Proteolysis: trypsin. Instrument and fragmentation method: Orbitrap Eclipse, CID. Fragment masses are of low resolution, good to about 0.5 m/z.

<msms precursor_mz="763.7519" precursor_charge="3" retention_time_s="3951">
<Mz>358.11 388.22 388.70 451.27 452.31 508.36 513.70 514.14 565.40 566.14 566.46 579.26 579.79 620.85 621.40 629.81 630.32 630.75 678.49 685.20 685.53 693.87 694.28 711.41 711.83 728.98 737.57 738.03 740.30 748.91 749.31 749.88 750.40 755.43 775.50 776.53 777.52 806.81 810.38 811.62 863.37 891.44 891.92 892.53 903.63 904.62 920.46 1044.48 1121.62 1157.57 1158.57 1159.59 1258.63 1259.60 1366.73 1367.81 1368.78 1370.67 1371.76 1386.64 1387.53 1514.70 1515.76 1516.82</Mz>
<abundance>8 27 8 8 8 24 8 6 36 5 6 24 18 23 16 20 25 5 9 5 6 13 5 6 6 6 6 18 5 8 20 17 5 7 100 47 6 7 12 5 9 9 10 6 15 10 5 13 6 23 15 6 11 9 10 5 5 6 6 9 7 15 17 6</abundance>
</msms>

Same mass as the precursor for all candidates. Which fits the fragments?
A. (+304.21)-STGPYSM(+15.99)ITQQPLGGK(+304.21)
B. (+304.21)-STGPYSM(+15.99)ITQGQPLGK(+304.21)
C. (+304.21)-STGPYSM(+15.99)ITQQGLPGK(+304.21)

Choice A ((+304.21)-STGPYSM(+15.99)ITQQPLGGK(+304.21)). Matched b and y ions stand at 16 for A, 12 for B and 14 for C.

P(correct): 99%
Matched peaks:
- y1, 451.27
- y2, 508.36
- y3, 565.40
- y4, 678.49
- y5, 775.50
- y5++, 388.22
- y6, 903.63
- y11++, 740.30
- b5, 810.38
- b7, 1044.48
- b8, 1157.57
- b8++, 579.26
- b9, 1258.63
- b9++, 629.81
- b10, 1386.64
- b10++, 693.87
- b11, 1514.70
- b13++, 863.37
- b14++, 891.92
- b9-H2O++, 620.85
- b10-H2O, 1368.78
- b11-H2O++, 748.91
- y5 iso1, 776.53
- y6 iso1, 904.62
- b8 iso1, 1158.57
- b9 iso1, 1259.60
- b10 iso1, 1387.53
- b11 iso1, 1515.76